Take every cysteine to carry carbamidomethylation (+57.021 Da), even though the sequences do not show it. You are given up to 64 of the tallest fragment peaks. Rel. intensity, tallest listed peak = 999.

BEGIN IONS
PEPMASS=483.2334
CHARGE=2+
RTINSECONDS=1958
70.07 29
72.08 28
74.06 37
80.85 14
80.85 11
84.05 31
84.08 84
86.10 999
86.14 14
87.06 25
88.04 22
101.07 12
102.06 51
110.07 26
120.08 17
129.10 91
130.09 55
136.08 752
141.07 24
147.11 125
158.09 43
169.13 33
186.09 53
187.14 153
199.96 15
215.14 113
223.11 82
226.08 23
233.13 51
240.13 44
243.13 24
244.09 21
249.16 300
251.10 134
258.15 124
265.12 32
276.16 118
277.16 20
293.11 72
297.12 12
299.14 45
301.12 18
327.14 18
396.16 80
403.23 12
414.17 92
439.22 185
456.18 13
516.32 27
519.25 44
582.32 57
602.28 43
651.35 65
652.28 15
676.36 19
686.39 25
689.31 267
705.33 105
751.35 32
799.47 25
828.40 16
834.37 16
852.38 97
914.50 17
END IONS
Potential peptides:
* LYSYYEK (confidence 99%)
Mods: none
Calculated mass: 964.4542 Da
Matched intensity: 75%
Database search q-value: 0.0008
Observed mass: 964.452 Da
Order not shown by the fragments: none
Fragment matches: [(84.05, "Imm-E-H2O"), (84.08, "Imm-K-NH3"), (86.10, "Imm-L/I"), (102.06, "Imm-E"), (129.10, "y1-H2O"), (130.09, "y1-NH3"), (136.08, "Imm-Y"), (147.11, "y1"), (223.11, "YS-CO internal"), (249.16, "a2"), (251.10, "YS internal"), (258.15, "y2-H2O"), (265.12, "YE-CO internal"), (276.16, "y2"), (277.16, "b2"), (293.11, "YE internal"), (299.14, "YY-CO internal"), (327.14, "YY internal"), (396.16, "YSY-H2O internal"), (414.17, "YSY internal"), (439.22, "y3"), (456.18, "YYE internal"), (602.28, "y4"), (689.31, "y5"), (834.37, "y6-H2O"), (852.38, "y6")]

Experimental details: Conditions of this sample: organism: Treponema phagedenis; material: cell pellet. Digested with trypsin. Which instrument? Q Exactive.